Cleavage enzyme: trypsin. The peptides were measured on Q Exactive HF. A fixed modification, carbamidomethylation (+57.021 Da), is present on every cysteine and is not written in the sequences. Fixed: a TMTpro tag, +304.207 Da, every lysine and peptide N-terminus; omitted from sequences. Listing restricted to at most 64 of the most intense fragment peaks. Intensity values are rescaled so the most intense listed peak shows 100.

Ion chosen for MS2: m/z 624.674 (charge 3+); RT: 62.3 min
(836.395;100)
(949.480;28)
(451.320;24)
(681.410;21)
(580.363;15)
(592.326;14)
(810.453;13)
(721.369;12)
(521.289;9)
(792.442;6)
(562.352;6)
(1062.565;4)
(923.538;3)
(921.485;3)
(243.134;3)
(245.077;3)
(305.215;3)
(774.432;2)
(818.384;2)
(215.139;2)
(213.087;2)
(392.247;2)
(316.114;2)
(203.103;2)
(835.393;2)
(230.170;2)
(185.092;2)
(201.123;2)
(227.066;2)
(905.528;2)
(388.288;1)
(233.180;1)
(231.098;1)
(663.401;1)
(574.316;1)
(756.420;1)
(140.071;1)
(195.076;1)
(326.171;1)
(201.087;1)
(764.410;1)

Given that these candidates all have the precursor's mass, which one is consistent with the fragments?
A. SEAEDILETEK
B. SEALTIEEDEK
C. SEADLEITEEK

The answer is A, SEAEDILETEK. How many b and y ions match? 12 for A, 5 for B and 9 for C.

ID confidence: 99%
Matched peaks:
- internal EA, 201.087
- internal ET-28, 203.103
- internal ET-18, 213.087
- internal LE-28, 215.139
- internal ED-18, 227.066
- internal ET, 231.098
- internal LE, 243.134
- internal ED, 245.077
- whole tag, 305.215
- internal AED, 316.114
- b1, 392.247
- y1, 451.320
- b2, 521.289
- y2-18, 562.352
- b3-18, 574.316
- y2, 580.363
- b3, 592.326
- y3-18, 663.401
- y3, 681.410
- b4, 721.369
- y4-18, 792.442
- y4, 810.453
- b5-18, 818.384
- b5, 836.395
- y5-18, 905.528
- a6, 921.485
- y5, 923.538
- b6, 949.480
- b7, 1062.565